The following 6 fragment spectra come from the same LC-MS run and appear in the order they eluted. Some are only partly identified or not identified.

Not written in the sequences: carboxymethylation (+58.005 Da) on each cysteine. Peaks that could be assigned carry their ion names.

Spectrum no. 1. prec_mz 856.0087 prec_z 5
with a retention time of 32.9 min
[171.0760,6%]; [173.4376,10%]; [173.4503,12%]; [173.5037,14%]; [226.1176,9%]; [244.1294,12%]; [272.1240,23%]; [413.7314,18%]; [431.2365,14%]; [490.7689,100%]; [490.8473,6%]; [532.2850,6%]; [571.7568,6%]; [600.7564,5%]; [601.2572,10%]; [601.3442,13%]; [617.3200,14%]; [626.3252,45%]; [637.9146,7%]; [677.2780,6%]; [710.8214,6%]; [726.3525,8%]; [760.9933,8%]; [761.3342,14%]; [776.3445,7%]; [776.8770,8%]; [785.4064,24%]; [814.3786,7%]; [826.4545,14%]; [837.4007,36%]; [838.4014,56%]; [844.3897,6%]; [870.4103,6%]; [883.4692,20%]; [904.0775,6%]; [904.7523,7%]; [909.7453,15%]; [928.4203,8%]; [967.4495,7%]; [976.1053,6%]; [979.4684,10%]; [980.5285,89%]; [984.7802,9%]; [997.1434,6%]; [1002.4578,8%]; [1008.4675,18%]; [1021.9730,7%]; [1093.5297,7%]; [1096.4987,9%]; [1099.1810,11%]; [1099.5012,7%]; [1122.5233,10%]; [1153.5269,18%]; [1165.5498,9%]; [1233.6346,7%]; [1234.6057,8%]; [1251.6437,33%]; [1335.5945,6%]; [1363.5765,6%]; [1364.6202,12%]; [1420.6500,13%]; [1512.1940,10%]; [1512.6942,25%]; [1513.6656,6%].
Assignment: no reliable match

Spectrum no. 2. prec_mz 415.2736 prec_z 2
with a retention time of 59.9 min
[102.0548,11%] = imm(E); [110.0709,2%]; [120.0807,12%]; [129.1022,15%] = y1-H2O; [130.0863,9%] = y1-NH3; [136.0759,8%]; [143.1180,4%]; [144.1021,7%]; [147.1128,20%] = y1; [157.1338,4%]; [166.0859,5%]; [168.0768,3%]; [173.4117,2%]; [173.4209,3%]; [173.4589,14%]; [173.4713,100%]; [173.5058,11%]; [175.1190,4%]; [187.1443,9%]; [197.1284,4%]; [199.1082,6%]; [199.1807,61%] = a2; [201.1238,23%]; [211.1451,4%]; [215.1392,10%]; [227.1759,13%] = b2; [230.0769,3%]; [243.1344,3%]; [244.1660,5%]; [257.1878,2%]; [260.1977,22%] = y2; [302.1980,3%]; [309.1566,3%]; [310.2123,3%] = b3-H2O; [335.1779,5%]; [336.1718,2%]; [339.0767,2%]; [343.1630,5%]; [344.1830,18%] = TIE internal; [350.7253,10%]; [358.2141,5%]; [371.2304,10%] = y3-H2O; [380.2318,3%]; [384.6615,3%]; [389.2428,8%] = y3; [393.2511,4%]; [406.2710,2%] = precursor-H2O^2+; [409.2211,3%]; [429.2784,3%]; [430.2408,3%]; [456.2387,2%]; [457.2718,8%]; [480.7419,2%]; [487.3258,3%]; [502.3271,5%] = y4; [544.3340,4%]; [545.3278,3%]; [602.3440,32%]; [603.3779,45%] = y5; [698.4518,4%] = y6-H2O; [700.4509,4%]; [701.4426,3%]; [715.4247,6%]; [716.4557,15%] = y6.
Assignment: ILTIEIK 95%

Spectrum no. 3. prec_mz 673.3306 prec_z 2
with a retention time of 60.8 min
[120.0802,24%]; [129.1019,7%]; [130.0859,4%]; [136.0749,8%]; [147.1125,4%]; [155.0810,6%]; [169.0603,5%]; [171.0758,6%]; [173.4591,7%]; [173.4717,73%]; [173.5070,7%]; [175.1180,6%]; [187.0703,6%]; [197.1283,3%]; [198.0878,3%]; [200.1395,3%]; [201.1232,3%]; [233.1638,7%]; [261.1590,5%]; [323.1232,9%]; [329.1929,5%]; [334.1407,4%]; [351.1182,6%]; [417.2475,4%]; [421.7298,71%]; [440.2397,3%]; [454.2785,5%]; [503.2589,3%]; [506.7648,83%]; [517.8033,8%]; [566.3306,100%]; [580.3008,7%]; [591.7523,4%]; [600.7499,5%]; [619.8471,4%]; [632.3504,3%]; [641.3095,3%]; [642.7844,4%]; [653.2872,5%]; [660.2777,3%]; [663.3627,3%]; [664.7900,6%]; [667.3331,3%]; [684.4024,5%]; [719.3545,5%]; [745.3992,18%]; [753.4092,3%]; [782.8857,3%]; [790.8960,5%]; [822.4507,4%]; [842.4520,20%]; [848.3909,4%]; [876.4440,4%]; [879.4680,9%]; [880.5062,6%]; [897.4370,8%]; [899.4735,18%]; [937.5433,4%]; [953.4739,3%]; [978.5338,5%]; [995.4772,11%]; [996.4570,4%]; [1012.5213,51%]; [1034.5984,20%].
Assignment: unassigned

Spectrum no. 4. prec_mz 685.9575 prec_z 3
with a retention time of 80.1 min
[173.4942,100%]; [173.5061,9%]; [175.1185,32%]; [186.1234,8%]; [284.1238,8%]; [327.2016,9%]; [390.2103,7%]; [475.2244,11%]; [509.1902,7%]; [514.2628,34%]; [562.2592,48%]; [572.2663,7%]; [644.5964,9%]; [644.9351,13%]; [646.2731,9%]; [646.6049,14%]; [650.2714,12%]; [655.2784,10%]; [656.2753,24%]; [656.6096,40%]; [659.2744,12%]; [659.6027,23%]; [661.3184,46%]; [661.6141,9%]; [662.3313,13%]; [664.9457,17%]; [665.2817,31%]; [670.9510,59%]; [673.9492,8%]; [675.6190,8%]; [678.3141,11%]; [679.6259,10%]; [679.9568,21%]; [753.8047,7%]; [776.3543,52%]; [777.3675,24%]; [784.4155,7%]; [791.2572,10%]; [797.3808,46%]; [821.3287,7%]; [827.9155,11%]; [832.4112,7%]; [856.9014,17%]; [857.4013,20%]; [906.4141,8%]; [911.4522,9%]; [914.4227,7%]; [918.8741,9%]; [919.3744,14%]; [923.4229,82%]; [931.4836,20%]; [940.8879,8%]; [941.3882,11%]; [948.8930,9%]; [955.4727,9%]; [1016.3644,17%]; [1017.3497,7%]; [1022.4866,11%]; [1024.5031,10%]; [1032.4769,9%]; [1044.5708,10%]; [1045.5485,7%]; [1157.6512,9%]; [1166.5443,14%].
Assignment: not identified

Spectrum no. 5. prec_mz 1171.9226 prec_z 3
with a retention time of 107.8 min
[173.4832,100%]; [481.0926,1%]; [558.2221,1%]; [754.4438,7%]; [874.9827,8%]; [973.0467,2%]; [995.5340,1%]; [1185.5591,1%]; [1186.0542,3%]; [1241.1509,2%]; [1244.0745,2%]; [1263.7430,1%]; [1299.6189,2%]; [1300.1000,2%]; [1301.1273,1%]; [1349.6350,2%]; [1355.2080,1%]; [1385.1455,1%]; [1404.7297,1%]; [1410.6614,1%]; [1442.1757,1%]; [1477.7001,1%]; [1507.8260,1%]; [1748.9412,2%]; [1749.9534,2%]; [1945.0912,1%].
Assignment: not identified

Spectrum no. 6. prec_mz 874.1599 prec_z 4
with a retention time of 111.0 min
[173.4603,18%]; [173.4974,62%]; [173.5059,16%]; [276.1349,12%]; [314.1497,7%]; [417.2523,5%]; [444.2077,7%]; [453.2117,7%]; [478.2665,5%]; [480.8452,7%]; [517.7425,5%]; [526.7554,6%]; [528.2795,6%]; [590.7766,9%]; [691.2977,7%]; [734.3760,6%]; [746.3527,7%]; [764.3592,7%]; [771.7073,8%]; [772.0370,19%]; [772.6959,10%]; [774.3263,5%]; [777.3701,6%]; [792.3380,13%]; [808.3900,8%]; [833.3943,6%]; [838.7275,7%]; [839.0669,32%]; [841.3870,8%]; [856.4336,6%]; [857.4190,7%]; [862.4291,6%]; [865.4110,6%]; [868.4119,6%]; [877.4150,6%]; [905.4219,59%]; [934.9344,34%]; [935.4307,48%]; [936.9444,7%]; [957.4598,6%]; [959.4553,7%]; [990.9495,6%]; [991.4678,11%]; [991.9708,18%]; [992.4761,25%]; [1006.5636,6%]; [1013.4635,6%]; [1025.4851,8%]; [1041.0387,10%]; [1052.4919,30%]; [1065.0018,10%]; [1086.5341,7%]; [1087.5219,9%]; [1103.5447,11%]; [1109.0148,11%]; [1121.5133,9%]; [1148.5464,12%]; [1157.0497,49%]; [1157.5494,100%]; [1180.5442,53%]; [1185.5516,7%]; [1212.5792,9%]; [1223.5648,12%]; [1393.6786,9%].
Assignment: no reliable match
Part of the spectrum fits: FRCPETLFQPSFIGMESAGIHETTYNSIMK, 4+, precursor 873.91. Ions: y4 478.2665, b6 792.3380, b7 905.4219, b8 1052.4919, b9 1180.5442, y10 1223.5648, y12 1393.6786

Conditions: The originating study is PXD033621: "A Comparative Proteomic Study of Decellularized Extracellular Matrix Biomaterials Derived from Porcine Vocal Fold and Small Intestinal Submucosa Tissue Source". The sample under study is from Sus scrofa. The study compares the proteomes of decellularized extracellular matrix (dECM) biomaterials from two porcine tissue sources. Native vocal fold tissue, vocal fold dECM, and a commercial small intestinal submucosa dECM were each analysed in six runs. Experimental condition: material: vocal fold; treatment: native (not decellularized). Proteolysis was carried out with trypsin. Instrument used: Orbitrap Fusion.